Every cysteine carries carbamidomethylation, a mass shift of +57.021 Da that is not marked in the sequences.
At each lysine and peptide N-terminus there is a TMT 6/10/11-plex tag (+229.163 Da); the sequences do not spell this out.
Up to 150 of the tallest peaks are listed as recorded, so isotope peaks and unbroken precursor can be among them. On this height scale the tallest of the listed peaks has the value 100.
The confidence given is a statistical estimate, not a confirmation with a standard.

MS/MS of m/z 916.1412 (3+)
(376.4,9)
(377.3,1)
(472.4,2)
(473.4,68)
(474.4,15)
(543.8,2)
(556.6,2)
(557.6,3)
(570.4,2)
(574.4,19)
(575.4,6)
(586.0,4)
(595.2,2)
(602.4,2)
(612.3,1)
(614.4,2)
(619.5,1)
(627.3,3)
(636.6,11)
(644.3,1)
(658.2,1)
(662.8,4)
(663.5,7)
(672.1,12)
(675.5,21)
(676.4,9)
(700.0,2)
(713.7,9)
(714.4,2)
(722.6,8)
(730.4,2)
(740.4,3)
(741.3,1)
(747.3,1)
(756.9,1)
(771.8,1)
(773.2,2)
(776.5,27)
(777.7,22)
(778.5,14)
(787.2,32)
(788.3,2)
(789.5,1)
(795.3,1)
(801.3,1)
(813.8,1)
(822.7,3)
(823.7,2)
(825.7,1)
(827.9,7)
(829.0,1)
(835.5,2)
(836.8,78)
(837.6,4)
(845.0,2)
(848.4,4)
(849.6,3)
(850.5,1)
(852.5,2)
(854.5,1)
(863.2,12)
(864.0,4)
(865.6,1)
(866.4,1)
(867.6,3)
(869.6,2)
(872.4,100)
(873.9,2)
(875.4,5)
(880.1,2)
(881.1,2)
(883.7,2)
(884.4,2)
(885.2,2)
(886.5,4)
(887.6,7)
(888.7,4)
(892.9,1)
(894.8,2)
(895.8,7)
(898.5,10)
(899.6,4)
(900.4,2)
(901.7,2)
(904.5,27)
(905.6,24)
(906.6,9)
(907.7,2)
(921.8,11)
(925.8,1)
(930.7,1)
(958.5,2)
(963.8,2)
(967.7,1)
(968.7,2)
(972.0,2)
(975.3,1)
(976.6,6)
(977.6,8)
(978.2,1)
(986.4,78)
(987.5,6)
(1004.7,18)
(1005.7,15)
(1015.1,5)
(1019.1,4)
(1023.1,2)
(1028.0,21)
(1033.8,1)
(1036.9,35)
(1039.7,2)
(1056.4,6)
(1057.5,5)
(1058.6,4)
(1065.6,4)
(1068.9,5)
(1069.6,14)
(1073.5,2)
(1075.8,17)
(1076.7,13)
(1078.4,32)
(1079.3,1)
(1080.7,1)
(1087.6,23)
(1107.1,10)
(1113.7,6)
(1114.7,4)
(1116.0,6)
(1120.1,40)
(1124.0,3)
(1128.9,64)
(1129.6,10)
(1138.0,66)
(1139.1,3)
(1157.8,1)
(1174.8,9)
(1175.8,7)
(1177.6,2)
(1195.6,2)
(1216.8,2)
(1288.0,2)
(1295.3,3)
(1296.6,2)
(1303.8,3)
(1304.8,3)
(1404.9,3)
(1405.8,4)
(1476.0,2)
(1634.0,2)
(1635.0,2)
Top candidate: NASMNTQHGTATEVAVETTTPK (confidence 0.99)
Mods: only the fixed ones
Calculated monoisotopic mass: 2745.4009 Da
Matched intensity: 57%
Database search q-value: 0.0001
Protein: Tyrosine-protein kinase BAZ1B (BAZ1B, Q9UIG0)
Position in protein: 964-985
Measured neutral mass: 2745.402 Da
Residues the ladder does not order: N1-T6
Ion assignments: 376.4 y1; 377.3 y1 isotope; 473.4 y2; 474.4 y2 isotope; 574.4 y3; 575.4 y3 isotope; 586.0 b9^2+; 636.6 b10^2+; 672.1 b11^2+; 675.5 y4; 676.4 y4 isotope; 722.6 b12^2+; 776.5 y5; 787.2 b13^2+; 836.8 b14^2+; 848.4 b6; 863.2 b15-H2O^2+; 872.4 b15^2+; 887.6 y6-H2O; 888.7 y6-H2O isotope; 921.8 b16^2+; 976.6 b7; 986.4 b17^2+; 1004.7 y7; 1028.0 b18-NH3^2+ or b18-H2O^2+; 1036.9 b18^2+; 1075.8 y8; 1076.7 y8 isotope; 1113.7 b8; 1114.7 b8 isotope; 1138.0 b20^2+; 1174.8 y9; 1175.8 y9 isotope; 1303.8 y10; 1304.8 y10 isotope; 1404.9 y11

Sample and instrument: organism=Homo sapiens. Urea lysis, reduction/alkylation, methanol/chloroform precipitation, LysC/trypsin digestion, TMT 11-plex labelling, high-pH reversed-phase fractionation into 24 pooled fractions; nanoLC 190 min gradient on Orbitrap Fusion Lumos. Conditions of this sample: run type: fraction series; strain: Jurkat; material: cells; health: T-cell acute lymphoblastic leukemia cell line; time: 4 hours; tmt channels: vehicle (DMSO) x3, ALV1 1 µM, ALV2 1 µM; fraction: 12. Protein digestion was performed with trypsin. Instrument = Orbitrap Fusion Lumos; fragmentation = CID. The fragment scans are low resolution (about ±0.5 m/z).